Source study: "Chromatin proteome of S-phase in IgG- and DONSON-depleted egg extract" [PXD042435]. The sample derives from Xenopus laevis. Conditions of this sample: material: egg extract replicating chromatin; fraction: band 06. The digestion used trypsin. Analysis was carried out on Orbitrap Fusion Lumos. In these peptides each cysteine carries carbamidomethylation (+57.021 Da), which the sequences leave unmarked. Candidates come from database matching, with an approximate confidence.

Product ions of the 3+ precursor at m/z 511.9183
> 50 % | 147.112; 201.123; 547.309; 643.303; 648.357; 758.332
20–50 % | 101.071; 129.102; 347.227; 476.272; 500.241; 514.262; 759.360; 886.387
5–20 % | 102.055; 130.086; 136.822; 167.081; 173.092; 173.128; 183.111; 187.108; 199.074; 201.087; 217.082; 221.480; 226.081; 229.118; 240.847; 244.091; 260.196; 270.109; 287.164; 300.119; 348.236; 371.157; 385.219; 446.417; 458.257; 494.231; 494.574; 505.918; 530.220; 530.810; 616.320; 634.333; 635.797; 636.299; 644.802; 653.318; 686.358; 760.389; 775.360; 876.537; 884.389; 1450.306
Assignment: DLREEDQTAESIK
Estimated probability: 0.99
Mods: none; Calculated mass: 1532.7318 Da; Intensity explained: 71%; Backbone bonds with an ion: 11 of 12; Stretches of unproven order: D1-L2
Matched peaks:
imm. Q 101.071
imm. E 102.055
y1-H2O 129.102
y1-NH3 130.086
y1 147.112
int TA 173.092
int AE 201.087
a2 201.123
int ES 217.082
b2 229.118
int DQ 244.091
y2 260.196
y3 347.227
b6-NH3++ 371.157
b3 385.219
y4-H2O 458.257
y4 476.272
prec-H2O+++ 505.918
b4 514.262
int REED 530.220
y5 547.309
b5 643.303
y11-NH3++ 644.802
y6 648.357
y11++ 653.318
b6 758.332
b7 886.387